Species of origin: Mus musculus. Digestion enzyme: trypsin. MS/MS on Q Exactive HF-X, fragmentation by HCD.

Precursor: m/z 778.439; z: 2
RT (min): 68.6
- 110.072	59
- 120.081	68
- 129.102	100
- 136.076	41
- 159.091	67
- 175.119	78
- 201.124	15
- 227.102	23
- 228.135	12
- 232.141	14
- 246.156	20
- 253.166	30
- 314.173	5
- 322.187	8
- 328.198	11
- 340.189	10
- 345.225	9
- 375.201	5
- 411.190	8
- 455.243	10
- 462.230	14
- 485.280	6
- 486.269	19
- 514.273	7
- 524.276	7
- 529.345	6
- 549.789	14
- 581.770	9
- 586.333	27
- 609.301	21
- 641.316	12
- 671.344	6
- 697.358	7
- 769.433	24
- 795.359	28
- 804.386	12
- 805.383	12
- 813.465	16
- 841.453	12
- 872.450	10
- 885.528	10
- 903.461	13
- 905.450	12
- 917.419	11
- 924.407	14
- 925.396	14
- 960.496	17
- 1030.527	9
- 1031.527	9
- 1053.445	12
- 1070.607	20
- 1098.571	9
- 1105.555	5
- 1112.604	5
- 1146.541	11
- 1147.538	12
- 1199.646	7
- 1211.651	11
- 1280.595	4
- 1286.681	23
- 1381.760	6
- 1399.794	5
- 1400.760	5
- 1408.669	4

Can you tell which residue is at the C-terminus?
R, that is, arginine.

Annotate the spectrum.
175.119: y1, 159.091: imm(W), 253.166: b2-17, 769.433: precursor-18^2, 1286.681: y12, 1070.607: y10, 486.269: b4, 549.789: b10^2, 232.141: y2, 841.453: b8, 328.198: y3-17, 1211.651: b11, 885.528: y8, 345.225: y3, 1098.571: b10, 1199.646: y11, 514.273: b9^2, 671.344: b6, 529.345: y5, 1381.760: b13

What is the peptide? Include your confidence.
LRSEGQGIWALLGR 0.99